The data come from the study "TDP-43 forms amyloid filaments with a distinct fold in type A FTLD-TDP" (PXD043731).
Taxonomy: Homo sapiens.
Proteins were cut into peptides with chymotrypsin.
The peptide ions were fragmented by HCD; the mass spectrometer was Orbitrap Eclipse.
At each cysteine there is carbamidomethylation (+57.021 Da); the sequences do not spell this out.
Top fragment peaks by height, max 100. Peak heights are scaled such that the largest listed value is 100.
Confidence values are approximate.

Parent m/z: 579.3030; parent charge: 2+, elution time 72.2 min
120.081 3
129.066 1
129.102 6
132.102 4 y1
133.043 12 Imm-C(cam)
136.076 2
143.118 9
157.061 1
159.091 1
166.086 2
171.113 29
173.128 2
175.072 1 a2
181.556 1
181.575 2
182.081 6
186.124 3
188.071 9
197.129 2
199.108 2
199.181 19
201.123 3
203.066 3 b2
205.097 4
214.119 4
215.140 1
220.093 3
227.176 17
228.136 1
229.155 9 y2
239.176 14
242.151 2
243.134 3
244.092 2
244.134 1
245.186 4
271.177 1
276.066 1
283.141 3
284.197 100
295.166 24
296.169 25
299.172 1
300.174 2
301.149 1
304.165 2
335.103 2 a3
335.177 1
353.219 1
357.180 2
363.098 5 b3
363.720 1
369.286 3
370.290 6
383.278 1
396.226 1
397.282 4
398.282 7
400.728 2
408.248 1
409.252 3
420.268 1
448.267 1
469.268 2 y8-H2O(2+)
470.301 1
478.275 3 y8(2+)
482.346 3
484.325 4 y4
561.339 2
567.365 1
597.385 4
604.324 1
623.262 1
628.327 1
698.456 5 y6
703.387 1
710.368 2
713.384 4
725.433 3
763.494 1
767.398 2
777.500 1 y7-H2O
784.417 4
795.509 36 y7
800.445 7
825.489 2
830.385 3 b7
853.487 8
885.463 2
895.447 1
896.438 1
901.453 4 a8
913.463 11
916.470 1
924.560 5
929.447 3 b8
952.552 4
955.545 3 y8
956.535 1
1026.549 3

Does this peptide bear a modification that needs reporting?
No.

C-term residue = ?
Leucine or isoleucine [L/I].

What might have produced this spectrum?
SDCPTIRVPL, 99%

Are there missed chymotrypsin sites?
Zero.

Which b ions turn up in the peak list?
b2, b3, b7 and b8.

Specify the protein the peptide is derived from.
WD repeat-containing protein 37 (WDR37, Q9Y2I8), residues 265 to 274.